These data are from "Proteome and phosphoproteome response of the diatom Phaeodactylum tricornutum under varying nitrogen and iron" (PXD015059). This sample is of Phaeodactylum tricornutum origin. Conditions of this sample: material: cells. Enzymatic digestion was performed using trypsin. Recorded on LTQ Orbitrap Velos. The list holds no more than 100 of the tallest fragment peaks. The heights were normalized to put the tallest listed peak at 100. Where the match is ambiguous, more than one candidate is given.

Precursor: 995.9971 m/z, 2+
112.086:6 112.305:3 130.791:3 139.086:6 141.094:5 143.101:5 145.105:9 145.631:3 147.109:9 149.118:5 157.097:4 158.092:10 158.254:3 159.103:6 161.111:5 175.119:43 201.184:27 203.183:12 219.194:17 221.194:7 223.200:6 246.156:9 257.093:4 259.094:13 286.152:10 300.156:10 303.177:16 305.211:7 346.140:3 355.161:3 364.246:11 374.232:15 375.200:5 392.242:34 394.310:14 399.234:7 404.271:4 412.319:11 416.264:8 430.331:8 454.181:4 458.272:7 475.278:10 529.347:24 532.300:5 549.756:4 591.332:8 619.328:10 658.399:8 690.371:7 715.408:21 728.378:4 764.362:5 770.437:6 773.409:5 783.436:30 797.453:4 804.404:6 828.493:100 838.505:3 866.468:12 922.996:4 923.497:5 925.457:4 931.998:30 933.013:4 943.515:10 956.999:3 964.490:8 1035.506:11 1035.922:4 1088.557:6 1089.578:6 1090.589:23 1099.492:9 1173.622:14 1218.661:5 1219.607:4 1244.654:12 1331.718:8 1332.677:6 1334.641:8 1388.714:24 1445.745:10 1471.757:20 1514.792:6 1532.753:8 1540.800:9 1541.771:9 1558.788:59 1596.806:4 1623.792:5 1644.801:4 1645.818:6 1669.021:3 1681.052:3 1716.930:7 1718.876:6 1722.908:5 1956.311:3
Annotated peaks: 112.086 immonium R-NH3 | 158.092 y(1)-NH3 | 175.119 y(1) | 246.156 y(2) | 286.152 y(3)-NH3 | 300.156 int. IGE | 303.177 y(3) | 305.211 intact tag | 364.246 a(1) | 392.242 b(1) | 399.234 y(4)-NH3 | 416.264 y(4) | 475.278 b(2)-CH4SO | 529.347 y(5) | 532.300 b(3)-CH4SO | 658.399 y(6) | 690.371 b(5)-CH4SO | 715.408 y(7) | 828.493 y(8) | 943.515 y(9) | 1090.589 y(10) | 1173.622 y(11)-CH4SO | 1219.607 y(11)-H2O | 1388.714 y(14)-CH4SO
Matches:
1. (+304.21)-SM(+15.99)GSAM(+15.99)FDIGELLGAR [almost certain, 99%]
Modifications: an iTRAQ 8-plex tag on the N-terminus, oxidation on M2 and oxidation on M6
Elemental formula: C77[13C]7H139N22[15N]O28S2
Share of listed intensity explained: 40%
Bond coverage: 11 of 15
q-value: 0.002
From protein: C2 domain-containing protein (PTTT1_LOCUS27085, A0A8J9X5P0)
Organism: Phaeodactylum tricornutum
Stretches of unproven order: M2-M6